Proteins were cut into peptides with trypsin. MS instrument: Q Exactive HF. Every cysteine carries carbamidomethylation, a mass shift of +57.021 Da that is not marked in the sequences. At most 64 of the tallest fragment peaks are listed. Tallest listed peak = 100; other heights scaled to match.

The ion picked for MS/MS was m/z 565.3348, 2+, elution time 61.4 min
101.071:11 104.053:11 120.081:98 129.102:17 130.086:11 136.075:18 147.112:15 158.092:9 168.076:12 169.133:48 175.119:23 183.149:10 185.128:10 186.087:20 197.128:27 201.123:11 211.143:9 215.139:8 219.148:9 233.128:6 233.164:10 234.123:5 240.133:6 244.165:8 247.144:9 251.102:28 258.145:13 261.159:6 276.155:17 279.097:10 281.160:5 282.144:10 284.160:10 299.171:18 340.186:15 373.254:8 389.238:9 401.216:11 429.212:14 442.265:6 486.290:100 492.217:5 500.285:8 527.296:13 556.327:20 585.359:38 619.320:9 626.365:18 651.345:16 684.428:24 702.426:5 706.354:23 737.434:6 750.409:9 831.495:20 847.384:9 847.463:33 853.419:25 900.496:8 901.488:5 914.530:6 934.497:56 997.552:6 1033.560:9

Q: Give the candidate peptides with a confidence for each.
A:
- QGLFVVPLEK (99%)

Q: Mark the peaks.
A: {"y4": 486.29, "imm(F)": 120.08, "int. VP-CO": 169.13, "y5": 585.36, "int. VP": 197.13, "y6": 684.43, "b2": 186.09, "y7": 831.50, "parent-H2O(2+)": 556.33, "b3": 299.17, "b6-H2O": 626.37, "y2": 276.16, "y1-H2O": 129.10, "y1": 147.11, "int. PLE": 340.19, "b4-NH3": 429.21, "y2-H2O": 258.15, "b5-H2O": 527.30, "b2-H2O": 168.08, "a1": 101.07, "y1-NH3": 130.09, "int. LF-CO": 233.16, "b3-NH3": 282.14, "int. PL-CO": 183.15, "int. PL": 211.14, "int. FV": 247.14, "a2": 158.09, "int. FV-CO": 219.15, "y3": 389.24, "int. LF": 261.16, "b3-H2O": 281.16}

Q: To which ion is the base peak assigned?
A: Peak m/z 486.290 -> y4: the last 4 residues (PLEK), charge 1+.